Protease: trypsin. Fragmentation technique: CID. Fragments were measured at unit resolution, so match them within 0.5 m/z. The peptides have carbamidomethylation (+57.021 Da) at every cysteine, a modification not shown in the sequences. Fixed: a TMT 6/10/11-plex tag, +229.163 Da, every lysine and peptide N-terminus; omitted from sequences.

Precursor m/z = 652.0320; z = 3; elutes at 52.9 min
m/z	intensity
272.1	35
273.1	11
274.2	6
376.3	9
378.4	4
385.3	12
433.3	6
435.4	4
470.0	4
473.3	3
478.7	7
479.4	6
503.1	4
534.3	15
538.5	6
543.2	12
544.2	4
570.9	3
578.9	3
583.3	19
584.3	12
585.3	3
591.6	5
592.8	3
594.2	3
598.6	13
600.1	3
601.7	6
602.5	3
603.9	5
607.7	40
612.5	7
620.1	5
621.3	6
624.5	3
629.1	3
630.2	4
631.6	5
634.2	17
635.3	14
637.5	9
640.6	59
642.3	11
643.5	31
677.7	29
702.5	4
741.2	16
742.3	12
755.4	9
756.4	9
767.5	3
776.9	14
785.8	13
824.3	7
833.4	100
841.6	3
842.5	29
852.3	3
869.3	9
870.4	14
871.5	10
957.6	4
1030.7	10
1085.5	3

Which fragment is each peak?
* 272.1 = y2
* 385.3 = y3
* 583.3 = y5
* 640.6 = y6
* 741.2 = y7
* 870.4 = y8
* 1085.5 = y10
* 642.3 = b4
* 755.4 = b5
* 869.3 = b6
* 607.7 = b9++
* 785.8 = b13++
* 842.5 = b14++
* 543.2 = b3 or y10++
* 871.5 = y8 iso1

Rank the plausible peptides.
ALEVLNSQETGPTLPR (99%)

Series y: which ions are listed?
y2, y3, y5, y6, y7, y8 and y10.

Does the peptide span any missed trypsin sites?
No.

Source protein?
Protein enabled homolog (ENAH, Q8N8S7), residues 107 to 122.

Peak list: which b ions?
b4, b5, b6, b9, b13 and b14.